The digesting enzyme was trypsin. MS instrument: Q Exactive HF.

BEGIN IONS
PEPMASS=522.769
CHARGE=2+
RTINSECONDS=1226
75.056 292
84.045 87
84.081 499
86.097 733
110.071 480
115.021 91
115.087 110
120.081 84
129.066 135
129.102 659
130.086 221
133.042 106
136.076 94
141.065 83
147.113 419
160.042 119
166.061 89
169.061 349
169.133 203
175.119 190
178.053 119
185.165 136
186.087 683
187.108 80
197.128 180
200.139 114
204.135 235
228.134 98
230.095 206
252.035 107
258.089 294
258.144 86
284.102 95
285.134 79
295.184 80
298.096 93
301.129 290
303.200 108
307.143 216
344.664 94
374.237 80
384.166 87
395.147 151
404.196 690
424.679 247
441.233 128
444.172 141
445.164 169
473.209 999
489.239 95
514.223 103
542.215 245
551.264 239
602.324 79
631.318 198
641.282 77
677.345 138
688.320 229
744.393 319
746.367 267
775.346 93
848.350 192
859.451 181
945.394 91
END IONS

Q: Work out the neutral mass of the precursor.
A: 1043.523 Da, obtained as 2 × (m/z − 1.00728).

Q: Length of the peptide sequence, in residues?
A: 10 residues in total.

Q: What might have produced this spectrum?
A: GQIDEQAVGK (99%)

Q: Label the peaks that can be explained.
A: imm. L/I = 86.097; b2 = 186.087; y1-H2O = 129.102; imm. K-NH3 = 84.081; y1 = 147.113; b2-NH3 = 169.061; y7 = 746.367; y2 = 204.135; y1-NH3 = 130.086; y8 = 859.451; int(DEQA) = 444.172; y3 = 303.200; int(AVG) = 228.134; imm. E-H2O = 84.045; y2-NH3 = 187.108; y4 = 374.237
Looks chimeric with: VPC[Carbamidomethyl]HFPC[Carbamidomethyl]K (2+), giving b2 = 197.128; y2 = 307.143; y3 = 404.196; y4 = 551.264; b5 = 641.282; y5 = 688.320; y6 = 848.350